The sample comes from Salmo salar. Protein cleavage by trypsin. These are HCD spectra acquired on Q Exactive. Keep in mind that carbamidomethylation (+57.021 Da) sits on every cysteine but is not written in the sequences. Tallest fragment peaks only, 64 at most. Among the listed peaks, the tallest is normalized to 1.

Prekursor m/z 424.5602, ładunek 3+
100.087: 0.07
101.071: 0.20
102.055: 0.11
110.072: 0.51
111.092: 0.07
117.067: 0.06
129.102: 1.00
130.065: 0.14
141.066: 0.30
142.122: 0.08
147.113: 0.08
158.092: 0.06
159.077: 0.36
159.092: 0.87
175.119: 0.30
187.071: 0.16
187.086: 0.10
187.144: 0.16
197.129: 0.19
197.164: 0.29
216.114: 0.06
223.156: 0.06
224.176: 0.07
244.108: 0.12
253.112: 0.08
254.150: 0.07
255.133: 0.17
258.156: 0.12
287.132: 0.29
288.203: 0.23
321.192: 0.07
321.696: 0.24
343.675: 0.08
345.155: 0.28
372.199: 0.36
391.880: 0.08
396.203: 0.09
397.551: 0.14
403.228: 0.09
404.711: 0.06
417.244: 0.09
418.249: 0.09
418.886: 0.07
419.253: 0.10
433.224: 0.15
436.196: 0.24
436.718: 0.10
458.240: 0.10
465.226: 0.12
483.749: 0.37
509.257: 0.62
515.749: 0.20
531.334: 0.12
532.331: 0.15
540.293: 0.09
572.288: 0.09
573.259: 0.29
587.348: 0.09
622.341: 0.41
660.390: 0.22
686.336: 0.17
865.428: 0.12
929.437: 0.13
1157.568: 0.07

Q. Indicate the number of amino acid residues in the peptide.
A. Number of residues: 10.

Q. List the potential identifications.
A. KLTGWLHNM(ox)R [99%]

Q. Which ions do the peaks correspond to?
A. 110.072 [Imm-H], 158.092 [y1-NH3+], 159.092 [Imm-W], 175.119 [y1+], 224.176 [b2-H2O+], 255.133 [y4-CH4SO++], 258.156 [y2-CH4SO+], 287.132 [y4++], 343.675 [y5++], 345.155 [TGW internal], 372.199 [y3-CH4SO+], 403.228 [parent-CH4SO+++], 418.886 [parent-NH3+++], 433.224 [y7-CH4SO++], 436.196 [y3+], 436.718 [y6++], 458.240 [LTGW internal], 465.226 [y7++], 483.749 [y8-CH4SO++], 509.257 [y4-CH4SO+], 515.749 [y8++], 540.293 [y9-CH4SO++], 572.288 [y9++], 573.259 [y4+], 622.341 [y5-CH4SO+], 686.336 [y5+], 929.437 [y7+]

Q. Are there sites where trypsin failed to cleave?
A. The number of missed sites is 1: after K1.